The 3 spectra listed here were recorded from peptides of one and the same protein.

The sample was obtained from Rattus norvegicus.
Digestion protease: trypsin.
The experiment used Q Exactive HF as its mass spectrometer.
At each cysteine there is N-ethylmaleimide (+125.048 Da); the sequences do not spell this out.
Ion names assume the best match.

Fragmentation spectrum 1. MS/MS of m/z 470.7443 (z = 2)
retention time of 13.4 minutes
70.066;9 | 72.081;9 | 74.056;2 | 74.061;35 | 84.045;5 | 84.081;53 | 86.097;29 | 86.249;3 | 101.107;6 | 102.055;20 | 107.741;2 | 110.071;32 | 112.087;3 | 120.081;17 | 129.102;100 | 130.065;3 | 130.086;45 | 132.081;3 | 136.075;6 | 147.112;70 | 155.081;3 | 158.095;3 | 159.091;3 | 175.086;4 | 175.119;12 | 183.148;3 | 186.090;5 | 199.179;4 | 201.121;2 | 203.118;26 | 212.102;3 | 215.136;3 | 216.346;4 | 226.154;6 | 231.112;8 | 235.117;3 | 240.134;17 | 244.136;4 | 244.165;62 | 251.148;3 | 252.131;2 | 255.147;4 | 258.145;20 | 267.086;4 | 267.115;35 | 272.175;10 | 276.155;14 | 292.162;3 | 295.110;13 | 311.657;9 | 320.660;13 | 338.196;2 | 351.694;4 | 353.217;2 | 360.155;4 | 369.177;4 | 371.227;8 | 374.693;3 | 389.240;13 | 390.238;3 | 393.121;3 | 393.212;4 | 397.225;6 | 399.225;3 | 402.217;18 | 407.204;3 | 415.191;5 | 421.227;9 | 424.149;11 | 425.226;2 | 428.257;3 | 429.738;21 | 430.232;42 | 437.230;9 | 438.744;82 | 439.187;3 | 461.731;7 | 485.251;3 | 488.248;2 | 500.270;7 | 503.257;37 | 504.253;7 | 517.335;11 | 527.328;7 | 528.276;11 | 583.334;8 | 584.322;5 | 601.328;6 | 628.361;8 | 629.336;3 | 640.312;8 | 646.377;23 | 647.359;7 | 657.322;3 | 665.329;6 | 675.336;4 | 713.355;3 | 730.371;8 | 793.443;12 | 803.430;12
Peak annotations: {"129.102": "y1-H2O", "438.744": "precursor-CH4SO 2+", "147.112": "y1", "84.081": "Imm-K-NH3", "130.086": "y1-NH3", "267.115": "a2", "86.097": "Imm-L/I", "646.377": "y5", "258.145": "y2-H2O", "102.055": "Imm-E", "120.081": "Imm-F", "276.155": "y2", "389.240": "y3", "295.110": "b2", "793.443": "y6", "424.149": "b3", "517.335": "y4", "628.361": "y5-H2O", "371.227": "y3-H2O", "730.371": "b6-CH4SO", "231.112": "b2-CH4SO", "461.731": "precursor-H2O 2+", "500.270": "int. EKLE", "397.225": "y6 2+", "601.328": "b5-CH4SO", "665.329": "b5", "101.107": "Imm-K", "84.045": "Imm-E-H2O", "360.155": "b3-CH4SO", "488.248": "b4-CH4SO"}
Peptide call: M[Oxidation]FEKLEK
Reliability: very high
Other candidates: none found

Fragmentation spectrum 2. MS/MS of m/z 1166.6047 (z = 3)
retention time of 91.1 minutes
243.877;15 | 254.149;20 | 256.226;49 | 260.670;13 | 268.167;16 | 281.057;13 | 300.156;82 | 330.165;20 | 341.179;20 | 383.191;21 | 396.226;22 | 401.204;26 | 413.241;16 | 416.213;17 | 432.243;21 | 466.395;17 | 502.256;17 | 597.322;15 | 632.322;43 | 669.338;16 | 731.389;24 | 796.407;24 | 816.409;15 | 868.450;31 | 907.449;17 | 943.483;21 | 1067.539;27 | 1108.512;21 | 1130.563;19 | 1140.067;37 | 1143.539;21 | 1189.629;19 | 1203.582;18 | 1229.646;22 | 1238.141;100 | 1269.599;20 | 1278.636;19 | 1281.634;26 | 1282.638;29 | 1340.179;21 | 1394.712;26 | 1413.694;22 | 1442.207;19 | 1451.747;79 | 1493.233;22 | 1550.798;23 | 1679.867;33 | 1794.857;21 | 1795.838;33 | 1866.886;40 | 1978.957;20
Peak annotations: {"1238.141": "y25 2+", "300.156": "b3", "1451.747": "y14", "632.322": "y6", "1140.067": "y23 2+", "1679.867": "y16", "868.450": "y8", "1282.638": "y12 13C", "1067.539": "y10", "401.204": "int. DALT", "1281.634": "y12", "1394.712": "y13", "731.389": "y7", "1550.798": "y15", "1229.646": "y25-NH3 2+", "1413.694": "y28 2+", "432.243": "y4", "1340.179": "y27 2+", "1794.857": "y17", "254.149": "int. PVG", "1442.207": "y29 2+", "1189.629": "y24 2+", "413.241": "b4", "597.322": "b6-H2O"}
Peptide call: LDALTTGFGFPVGAATLADEVGIDVAQHVAEDLGK
Reliability: high
Other candidates: none found

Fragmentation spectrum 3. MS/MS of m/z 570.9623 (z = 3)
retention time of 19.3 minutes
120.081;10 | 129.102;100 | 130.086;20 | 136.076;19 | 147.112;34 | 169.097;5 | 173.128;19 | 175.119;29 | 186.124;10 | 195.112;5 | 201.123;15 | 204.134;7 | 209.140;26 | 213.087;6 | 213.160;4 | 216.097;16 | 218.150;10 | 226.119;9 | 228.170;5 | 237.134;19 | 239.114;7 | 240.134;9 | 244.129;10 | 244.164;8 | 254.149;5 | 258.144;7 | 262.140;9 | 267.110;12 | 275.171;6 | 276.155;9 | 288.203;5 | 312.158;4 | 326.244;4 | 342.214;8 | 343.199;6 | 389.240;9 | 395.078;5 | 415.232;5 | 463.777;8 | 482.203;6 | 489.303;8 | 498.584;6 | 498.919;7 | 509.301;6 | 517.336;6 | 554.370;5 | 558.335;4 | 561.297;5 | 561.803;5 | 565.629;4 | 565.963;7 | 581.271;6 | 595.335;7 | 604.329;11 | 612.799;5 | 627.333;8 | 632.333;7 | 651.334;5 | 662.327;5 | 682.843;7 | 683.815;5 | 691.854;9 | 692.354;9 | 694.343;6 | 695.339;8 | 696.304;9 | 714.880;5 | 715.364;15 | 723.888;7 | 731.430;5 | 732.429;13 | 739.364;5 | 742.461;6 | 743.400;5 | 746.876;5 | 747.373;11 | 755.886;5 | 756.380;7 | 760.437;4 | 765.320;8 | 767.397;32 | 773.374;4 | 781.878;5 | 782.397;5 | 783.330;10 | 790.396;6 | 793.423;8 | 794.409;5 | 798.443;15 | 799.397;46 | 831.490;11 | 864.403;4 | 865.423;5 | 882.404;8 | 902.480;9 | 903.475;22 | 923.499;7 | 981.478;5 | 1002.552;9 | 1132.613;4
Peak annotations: {"129.102": "y1-H2O", "799.397": "y13 2+", "147.112": "y1", "767.397": "y13-CH4SO 2+", "130.086": "y1-NH3", "173.128": "a2", "201.123": "b2", "747.373": "y12-NH3 2+", "120.081": "Imm-F", "276.155": "y2", "389.240": "y3", "692.354": "y11 2+ 13C", "691.854": "y11 2+", "627.333": "y10 2+", "723.888": "y12-CH4SO 2+", "595.335": "y10-CH4SO 2+", "258.144": "y2-H2O", "682.843": "y11-H2O 2+", "790.396": "y13-H2O 2+", "517.336": "y4", "755.886": "y12 2+", "746.876": "y12-H2O 2+", "312.158": "b3-NH3"}
Peptide call: ISQEGQKM[Oxidation]FEKLEK
Reliability: very high
Other candidates: none found

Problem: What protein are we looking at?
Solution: Trifunctional enzyme subunit alpha, mitochondrial (Hadha, Q64428).

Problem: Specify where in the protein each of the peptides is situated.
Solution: ISQEGQKMFEKLEK (119-132), MFEKLEK (126-132), LDALTTGFGFPVGAATLADEVGIDVAQHVAEDLGK (571-605).

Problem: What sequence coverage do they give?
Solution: 6% of the protein: 49 of 763 residues.